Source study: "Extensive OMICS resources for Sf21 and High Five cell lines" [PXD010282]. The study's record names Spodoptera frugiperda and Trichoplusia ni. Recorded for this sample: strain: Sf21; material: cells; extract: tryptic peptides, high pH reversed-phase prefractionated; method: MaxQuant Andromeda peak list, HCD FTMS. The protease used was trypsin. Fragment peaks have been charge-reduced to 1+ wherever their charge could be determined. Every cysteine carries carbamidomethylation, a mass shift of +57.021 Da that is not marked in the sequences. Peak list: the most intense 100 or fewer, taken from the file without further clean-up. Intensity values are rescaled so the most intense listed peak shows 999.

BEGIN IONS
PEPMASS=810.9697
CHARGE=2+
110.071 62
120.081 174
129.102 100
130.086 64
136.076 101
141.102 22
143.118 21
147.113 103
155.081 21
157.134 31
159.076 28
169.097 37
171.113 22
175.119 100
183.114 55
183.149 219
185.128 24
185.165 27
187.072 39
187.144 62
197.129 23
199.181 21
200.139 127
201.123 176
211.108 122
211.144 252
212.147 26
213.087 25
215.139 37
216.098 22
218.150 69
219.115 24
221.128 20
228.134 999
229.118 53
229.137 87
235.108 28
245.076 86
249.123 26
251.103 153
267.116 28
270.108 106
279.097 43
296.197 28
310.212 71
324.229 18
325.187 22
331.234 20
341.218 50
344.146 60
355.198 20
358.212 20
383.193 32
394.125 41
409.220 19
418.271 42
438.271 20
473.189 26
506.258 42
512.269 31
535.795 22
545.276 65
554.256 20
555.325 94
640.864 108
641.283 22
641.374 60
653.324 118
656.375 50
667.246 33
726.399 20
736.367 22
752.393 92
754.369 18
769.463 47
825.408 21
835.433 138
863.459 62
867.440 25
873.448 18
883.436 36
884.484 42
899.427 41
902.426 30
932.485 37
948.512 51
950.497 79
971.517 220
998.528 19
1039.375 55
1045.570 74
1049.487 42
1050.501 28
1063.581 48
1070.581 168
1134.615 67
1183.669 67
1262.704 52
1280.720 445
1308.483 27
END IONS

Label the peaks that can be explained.
147.113 = y1 +K, 218.150 = y2 +A, 331.234 = y3 +I, 418.271 = y4 +S, 555.325 = y5 +H, 656.375 = y6 +T, 769.463 = y7 +L, 884.484 = y8 +D, 971.517 = y9 +S, 1070.581 = y10 +V, 535.795 = y10^2, 1183.669 = y11 +L, 1280.720 = y12 +P, 640.864 = y12^2, 228.134 = b2 +IN, 341.218 = b3 +I, 438.271 = b4 +P, 129.102 = y1-H2O, 130.086 = y1-NH3, 201.123 = y2-NH3, 1262.704 = y12-H2O, 211.108 = b2-NH3, 200.139 = a2, 157.134 = internal-IA-CO, 183.149 = internal-IP-CO, 185.128 = internal-IA, 187.144 = internal-LT-CO, 197.129 = internal-LT-H2O, 211.144 = internal-IP, 215.139 = internal-LT, 229.118 = internal-DL, 310.212 = internal-PLV, 324.229 = internal-IPL, 325.187 = internal-NIP, 409.220 = internal-HSIA, 512.269 = internal-PLVSD, 110.071 = H immonium, 212.147 = internal-IP+i, 229.137 = b2+i

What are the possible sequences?
INIPLVSDLTHSIAK - 99%

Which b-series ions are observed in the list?
b2, b3 and b4.